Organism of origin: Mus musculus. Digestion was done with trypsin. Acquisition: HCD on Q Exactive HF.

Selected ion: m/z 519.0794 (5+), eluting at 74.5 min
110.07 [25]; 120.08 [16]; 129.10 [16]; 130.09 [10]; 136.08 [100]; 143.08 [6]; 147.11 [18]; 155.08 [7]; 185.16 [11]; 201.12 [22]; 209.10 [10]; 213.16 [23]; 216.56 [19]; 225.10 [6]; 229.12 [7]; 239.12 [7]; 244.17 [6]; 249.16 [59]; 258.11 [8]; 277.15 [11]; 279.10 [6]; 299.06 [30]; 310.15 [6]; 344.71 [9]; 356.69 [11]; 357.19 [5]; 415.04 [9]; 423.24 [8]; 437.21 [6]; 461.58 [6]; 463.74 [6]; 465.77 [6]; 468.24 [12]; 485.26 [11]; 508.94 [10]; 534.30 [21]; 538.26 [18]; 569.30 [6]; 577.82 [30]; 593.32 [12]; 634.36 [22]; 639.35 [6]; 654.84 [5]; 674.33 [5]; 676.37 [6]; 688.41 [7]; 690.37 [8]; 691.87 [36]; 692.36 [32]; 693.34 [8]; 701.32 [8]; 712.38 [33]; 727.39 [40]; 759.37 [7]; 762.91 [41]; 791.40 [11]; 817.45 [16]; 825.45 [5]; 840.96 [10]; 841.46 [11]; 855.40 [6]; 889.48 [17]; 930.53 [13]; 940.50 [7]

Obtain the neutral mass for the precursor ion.
By the relation M = (m/z − 1.00728) × 5, M is 2590.361 Da.

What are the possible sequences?
#1 LYDIAHTPGVAADLSHIETRANVK	99%

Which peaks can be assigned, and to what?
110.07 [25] imm H; 120.08 [16] unknown; 129.10 [16] y1-H2O; 130.09 [10] y1-NH3; 136.08 [100] imm Y; 143.08 [6] internal-AA; 147.11 [18] y1; 155.08 [7] internal-PG; 185.16 [11] unknown; 201.12 [22] internal-LS; 209.10 [10] internal-AH; 213.16 [23] unknown; 216.56 [19] unknown; 225.10 [6] internal-SH; 229.12 [7] internal-DI; 239.12 [7] internal-HT; 244.17 [6] unknown; 249.16 [59] a2; 258.11 [8] internal-AAD; 277.15 [11] b2; 279.10 [6] internal-YD; 299.06 [30] unknown; 310.15 [6] internal-AHT; 344.71 [9] y6++; 356.69 [11] unknown; 357.19 [5] unknown; 415.04 [9] unknown; 423.24 [8] y11+++; 437.21 [6] internal-DIAH; 461.58 [6] y12+++; 463.74 [6] unknown; 465.77 [6] y8++; 468.24 [12] unknown; 485.26 [11] y13+++; 508.94 [10] y14+++; 534.30 [21] y9++; 538.26 [18] unknown; 569.30 [6] y10-NH3++; 577.82 [30] y10++; 593.32 [12] y17+++; 634.36 [22] y11++; 639.35 [6] unknown; 654.84 [5] unknown; 674.33 [5] unknown; 676.37 [6] unknown; 688.41 [7] y6; 690.37 [8] unknown; 691.87 [36] y12++; 692.36 [32] unknown; 693.34 [8] unknown; 701.32 [8] unknown; 712.38 [33] unknown; 727.39 [40] y13++; 759.37 [7] unknown; 762.91 [41] y14++; 791.40 [11] unknown; 817.45 [16] y7; 825.45 [5] unknown; 840.96 [10] y16++; 841.46 [11] y16++ M+1; 855.40 [6] unknown; 889.48 [17] y17++; 930.53 [13] y8; 940.50 [7] unknown

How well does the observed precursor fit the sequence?
The mass error is +4.0 ppm, as the calculated m/z is 519.0773.

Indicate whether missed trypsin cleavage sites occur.
1 missed, following R20.

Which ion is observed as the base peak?
m/z: 136.08 | Ion: imm Y | Description: the immonium ion of tyrosine

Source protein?
Malate dehydrogenase, mitochondrial (Mdh2, P08249), residues 55 to 78.